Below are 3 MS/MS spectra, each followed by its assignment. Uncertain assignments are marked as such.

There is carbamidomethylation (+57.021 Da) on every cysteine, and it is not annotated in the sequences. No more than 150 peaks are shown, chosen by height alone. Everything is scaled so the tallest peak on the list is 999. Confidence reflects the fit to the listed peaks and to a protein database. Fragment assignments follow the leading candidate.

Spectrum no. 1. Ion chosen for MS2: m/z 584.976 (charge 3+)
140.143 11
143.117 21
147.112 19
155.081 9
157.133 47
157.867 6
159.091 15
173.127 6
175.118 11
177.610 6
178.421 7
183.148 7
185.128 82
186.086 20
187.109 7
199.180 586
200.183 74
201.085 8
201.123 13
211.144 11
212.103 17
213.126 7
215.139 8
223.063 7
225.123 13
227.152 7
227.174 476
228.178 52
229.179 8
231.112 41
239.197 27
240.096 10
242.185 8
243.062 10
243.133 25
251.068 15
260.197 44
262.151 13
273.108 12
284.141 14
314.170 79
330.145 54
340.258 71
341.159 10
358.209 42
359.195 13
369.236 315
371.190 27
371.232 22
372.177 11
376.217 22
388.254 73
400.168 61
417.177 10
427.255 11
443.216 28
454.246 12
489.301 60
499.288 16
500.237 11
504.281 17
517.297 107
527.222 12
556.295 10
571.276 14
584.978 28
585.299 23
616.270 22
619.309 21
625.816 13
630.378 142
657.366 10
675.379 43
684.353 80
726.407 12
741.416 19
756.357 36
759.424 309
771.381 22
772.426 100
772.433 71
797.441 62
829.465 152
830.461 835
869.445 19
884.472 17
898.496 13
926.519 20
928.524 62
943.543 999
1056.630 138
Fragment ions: 684.353 y11(2+) | 358.209 a3 | 756.357 y6 | 584.978 precursor(3+) | 771.381 b6 | 619.309 y5 | 869.445 y7 | 884.472 b7 | 504.281 y4 | 499.288 b4 | 262.151 y2 | 175.118 y1 | 556.295 y9(2+)
Candidate peptides:
* KQELE(me)EILHDLESR (prob. 15%)
* KQELEE(me)ILHDLESR (prob. 15%)
* K(me)QELEEILHDLESR (prob. 10%)

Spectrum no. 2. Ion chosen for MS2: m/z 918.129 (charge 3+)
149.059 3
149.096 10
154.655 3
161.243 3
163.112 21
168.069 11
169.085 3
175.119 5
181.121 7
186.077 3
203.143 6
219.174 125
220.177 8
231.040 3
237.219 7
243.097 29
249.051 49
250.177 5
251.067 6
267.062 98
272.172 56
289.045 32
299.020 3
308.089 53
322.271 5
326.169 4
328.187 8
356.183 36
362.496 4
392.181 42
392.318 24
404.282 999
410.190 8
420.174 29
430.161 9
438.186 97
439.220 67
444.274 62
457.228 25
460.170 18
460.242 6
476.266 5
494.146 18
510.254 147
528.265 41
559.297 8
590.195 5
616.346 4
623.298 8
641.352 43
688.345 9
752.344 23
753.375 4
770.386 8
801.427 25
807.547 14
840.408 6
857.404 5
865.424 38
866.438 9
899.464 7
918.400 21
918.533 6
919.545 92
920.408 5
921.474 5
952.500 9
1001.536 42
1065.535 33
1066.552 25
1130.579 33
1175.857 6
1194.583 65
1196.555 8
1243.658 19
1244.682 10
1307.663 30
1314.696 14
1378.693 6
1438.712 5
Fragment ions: 439.220 y8-17(2+) | 1130.579 b10 | 801.427 b14(2+) | 1243.658 b11 | 1314.696 b12 | 559.297 b5-18 | 1438.712 y12 | 476.266 b4
Candidate peptides:
* SAR(me)FTPTHAFLATWEQVGAYEEVK (prob. 35%)

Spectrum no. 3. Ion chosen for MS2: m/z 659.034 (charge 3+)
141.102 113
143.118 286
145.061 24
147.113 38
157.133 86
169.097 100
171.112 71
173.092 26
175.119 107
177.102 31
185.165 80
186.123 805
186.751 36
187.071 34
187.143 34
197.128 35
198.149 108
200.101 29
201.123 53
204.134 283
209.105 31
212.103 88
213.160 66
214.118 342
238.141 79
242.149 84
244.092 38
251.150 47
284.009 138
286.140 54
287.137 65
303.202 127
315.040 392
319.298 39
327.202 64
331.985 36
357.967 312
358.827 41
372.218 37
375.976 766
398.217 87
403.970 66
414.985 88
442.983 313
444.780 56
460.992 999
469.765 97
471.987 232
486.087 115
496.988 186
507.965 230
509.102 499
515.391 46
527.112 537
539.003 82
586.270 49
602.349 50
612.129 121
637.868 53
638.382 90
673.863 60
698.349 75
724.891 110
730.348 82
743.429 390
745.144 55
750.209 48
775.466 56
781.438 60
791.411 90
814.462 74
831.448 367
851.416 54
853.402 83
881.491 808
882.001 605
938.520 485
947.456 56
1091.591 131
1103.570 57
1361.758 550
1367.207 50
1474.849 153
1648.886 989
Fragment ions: 1648.886 y15 | 881.491 y16(2+) | 186.123 a2 | 214.118 b2 | 204.134 y2 | 303.202 y3 | 724.891 y13(2+) | 327.202 b3 | 781.438 y14(2+) | 286.140 int(GEV) | 147.113 y1
Candidate peptides:
* NVLSLTNK(me)GEVFNELVGK (prob. 35%)

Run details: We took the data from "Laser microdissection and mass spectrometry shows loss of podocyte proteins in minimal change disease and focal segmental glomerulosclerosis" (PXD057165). Sampled organism(s): Homo sapiens. Observational proteomic study comparing podocyte proteins in laser-microdissected glomeruli from kidney biopsies of adults with minimal change disease and primary focal segmental glomerulosclerosis against membranous nephropathy (proteinuric control) and time-zero kidney transplant biopsies (nonproteinuric control). Each case was processed and analysed separately by label-free LC-MS/MS. The protein sample was treated with trypsin for digestion. Instrument for these spectra: Q Exactive.